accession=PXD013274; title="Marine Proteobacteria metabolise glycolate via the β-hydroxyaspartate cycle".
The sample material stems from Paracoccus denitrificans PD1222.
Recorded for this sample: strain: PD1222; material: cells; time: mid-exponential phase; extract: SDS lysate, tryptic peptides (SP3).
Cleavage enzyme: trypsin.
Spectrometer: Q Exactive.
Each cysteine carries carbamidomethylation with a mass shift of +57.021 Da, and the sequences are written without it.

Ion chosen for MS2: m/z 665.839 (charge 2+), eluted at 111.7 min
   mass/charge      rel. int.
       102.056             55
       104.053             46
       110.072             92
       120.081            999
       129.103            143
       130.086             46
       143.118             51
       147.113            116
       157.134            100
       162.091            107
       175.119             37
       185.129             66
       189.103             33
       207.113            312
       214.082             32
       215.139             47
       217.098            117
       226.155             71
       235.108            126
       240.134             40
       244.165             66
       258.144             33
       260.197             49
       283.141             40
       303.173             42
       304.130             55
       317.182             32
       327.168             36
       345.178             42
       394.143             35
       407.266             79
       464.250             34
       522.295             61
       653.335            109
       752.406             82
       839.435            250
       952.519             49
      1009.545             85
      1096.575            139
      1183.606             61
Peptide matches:
1. FSSGLSVMDFLK | 0.99
Intensity explained: 77%; Bonds covered: 11 of 11; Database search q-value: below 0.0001; Source protein: Histidinol dehydrogenase (hisD, A1B3F7); Measured neutral mass: 1329.663 Da; Residues whose order the peaks leave open: none
Identified fragments: 147.11 = y1, 260.20 = y2, 407.27 = y3, 522.30 = y4, 653.34 = y5, 752.41 = y6, 839.44 = y7, 952.52 = y8, 1009.55 = y9, 1096.58 = y10, 1183.61 = y11, 235.11 = b2, 129.10 = y1-18, 130.09 = y1-17, 217.10 = b2-18, 304.13 = b3-18, 207.11 = a2, 240.13 = SGL-18 internal, 258.14 = SGL internal, 345.18 = SSGL internal, 394.14 = MDF internal, 104.05 = M immonium, 120.08 = F immonium